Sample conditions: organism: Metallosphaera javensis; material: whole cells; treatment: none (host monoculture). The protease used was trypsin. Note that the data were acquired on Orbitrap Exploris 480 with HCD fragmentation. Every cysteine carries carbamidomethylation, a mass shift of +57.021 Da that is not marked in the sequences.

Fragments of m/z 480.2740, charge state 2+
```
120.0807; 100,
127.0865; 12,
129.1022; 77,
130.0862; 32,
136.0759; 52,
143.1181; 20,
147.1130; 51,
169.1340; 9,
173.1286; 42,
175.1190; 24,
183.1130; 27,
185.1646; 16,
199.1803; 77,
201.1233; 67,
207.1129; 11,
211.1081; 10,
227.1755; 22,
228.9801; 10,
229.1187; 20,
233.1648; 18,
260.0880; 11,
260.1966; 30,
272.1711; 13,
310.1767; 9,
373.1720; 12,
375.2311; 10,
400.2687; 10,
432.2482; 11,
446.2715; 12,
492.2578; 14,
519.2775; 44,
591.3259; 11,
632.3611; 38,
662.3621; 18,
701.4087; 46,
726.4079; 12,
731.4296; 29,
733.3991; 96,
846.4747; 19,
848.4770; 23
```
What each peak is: no assignments
Best match: unidentified
Precursor neutral mass: 958.533 Da